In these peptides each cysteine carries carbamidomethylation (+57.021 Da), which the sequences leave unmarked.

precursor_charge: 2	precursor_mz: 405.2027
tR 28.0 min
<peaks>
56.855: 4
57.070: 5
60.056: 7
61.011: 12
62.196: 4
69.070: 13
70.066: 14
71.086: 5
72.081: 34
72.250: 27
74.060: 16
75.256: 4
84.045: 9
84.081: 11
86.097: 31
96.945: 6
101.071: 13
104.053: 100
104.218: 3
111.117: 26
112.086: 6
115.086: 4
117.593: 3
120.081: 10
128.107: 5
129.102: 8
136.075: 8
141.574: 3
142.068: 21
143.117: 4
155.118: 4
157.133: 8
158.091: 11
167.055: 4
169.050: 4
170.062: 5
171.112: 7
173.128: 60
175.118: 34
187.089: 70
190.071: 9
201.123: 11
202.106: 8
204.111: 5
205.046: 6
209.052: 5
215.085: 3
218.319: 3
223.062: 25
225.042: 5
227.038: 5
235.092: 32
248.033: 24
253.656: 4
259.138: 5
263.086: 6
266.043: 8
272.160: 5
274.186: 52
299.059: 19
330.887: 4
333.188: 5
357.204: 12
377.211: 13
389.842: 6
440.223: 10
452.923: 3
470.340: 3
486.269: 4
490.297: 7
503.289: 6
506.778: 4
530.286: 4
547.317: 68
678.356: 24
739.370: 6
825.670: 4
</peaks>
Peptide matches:
1. MMGLTTR 99%
Precursor error: -3.3 ppm
Backbone bonds with an ion: 5 of 6
Source protein: Probable inorganic carbon transporter subunit DabA (dabA, A0A0K2GK39)
Residues: 749-755
Protein's organism: Nitrospira moscoviensis
Precursor neutral mass: 808.391 Da
Order not shown by the fragments: none
Interpreted peaks:
175.118	y1+
377.211	y3+
490.297	y4+
547.317	y5+
678.356	y6+
263.086	b2+
158.091	y1-NH3+
259.138	y2-NH3+
530.286	y5-NH3+
235.092	a2+
272.160	internal GLT
74.060	T immonium
86.097	L/I immonium
104.053	M immonium
112.086	R-NH3 immonium

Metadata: organism=Nitrospira moscoviensis. The sample: run type: fraction series; strain: M-1; genome: NZ_CP011801.1; material: cells; medium: NOB mineral salts medium with nitrite; setting: membrane bioreactor, steady state; extract: soluble protein fraction, high pH reversed-phase fractionated; fraction: high pH fraction 8. The proteins had been digested by trypsin. The data come from Q Exactive.